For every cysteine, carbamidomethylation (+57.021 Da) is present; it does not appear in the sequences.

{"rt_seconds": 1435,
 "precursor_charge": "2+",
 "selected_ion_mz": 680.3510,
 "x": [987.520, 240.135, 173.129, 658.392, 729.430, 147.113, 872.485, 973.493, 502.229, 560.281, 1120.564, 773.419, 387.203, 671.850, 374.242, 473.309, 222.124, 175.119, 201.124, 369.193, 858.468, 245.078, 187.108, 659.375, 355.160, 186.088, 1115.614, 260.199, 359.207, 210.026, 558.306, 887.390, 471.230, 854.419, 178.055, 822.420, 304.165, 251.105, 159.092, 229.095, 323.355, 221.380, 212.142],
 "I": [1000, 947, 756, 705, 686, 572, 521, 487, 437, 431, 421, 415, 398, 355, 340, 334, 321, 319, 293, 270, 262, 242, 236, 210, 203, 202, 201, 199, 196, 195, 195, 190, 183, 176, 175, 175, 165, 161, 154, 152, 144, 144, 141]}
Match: [-17.0265]-QKFDEAGQVNLK
ID confidence: near certain
Calculated monoisotopic mass: 1358.6830 Da; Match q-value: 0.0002; Neutral mass: 1358.687 Da; Residues whose order the peaks leave open: Q1-K2, G7-Q8
Labelled peaks:
* 147.113 = y1
* 186.088 = int GQ
* 212.142 = a2
* 222.124 = b2-H2O
* 240.135 = b2
* 245.078 = int DE
* 260.199 = y2
* 359.207 = a3
* 369.193 = b3-H2O
* 374.242 = y3
* 387.203 = b3
* 473.309 = y4
* 502.229 = b4
* 658.392 = y6
* 729.430 = y7
* 858.468 = y8
* 887.390 = b8
* 973.493 = y9
* 1120.564 = y10

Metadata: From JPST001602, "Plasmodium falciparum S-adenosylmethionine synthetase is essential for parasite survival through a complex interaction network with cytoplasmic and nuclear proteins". Experimental condition: organism: Plasmodium falciparum; strain: NF54; extract: streptavidin pull-down of biotinylated proteins; method: nanoLC-MS/MS Orbitrap Exploris 480 DDA positive mode. Proteins were cut into peptides with trypsin. Fragmentation was carried out by HCD.